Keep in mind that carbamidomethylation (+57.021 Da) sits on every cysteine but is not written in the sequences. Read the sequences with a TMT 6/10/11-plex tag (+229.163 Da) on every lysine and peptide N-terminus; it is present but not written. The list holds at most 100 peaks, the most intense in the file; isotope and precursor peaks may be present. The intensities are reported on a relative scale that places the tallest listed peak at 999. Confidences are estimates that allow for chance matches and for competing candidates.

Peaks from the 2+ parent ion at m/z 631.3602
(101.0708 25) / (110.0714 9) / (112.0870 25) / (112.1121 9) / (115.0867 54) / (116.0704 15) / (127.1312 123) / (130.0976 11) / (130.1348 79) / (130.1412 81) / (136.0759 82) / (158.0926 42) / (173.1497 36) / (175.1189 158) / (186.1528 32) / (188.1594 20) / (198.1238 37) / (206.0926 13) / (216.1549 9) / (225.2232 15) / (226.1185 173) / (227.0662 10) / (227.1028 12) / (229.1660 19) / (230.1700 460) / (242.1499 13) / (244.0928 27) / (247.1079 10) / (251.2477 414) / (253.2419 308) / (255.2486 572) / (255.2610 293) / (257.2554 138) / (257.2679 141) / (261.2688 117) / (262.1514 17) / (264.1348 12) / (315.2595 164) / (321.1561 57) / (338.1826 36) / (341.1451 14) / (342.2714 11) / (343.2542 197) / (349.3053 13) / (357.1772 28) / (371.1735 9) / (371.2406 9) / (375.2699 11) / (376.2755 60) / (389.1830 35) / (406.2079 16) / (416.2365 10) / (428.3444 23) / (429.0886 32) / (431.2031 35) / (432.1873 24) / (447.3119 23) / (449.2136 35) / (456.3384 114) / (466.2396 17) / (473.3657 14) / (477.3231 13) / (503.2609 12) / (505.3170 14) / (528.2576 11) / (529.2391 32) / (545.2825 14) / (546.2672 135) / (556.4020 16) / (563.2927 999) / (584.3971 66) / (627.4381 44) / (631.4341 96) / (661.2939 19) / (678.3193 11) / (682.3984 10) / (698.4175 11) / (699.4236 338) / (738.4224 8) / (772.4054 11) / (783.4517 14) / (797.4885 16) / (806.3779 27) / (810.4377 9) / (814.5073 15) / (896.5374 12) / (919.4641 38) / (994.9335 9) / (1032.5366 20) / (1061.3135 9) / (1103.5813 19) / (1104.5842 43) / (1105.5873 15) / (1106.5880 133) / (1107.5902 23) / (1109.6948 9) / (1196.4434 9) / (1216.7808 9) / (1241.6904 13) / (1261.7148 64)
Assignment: IIQDPQYR
Confidence: 99%
Other candidates: n/a
PTMs: only the fixed ones
Molecular formula: C54[13C]4H93N14[15N]O16
Intensity explained: 54%
Organism: Cyprinodon variegatus
Order not shown by the fragments: none
Ions assigned: 175.1189 y1 | 338.1826 y2 | 466.2396 y3 | 563.2927 y4 | 678.3193 y5 | 806.3779 y6 | 919.4641 y7 | 343.2542 b1 | 456.3384 b2 | 584.3971 b3 | 699.4236 b4 | 158.0926 y1-NH3 | 321.1561 y2-NH3 | 449.2136 y3-NH3 | 545.2825 y4-H2O | 546.2672 y4-NH3 | 661.2939 y5-NH3 | 682.3984 b4-NH3 | 315.2595 a1 | 428.3444 a2 | 556.4020 a3 | 1261.7148 precursor | 198.1238 internal PQ-CO | 226.1185 internal PQ | 242.1499 internal IQ | 244.0928 internal QD | 341.1451 internal QDP | 357.1772 internal IQD | 389.1830 internal PQY | 101.0708 Imm-Q | 112.0870 Imm-R-NH3 | 136.0759 Imm-Y | 230.1700 intact tag | 127.1312 reporter ion | 130.1348 reporter ion | 130.1412 reporter ion

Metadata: organism=Cyprinodon variegatus. Experimental condition: run type: fraction series; material: liver; sex: male; TMT mix: 5 ethinyl estradiol 100 ng/L pools and 5 solvent control (DMSO) pools; time: 7 days exposure. Cleaved with trypsin. Analysis was carried out on LTQ Orbitrap Elite.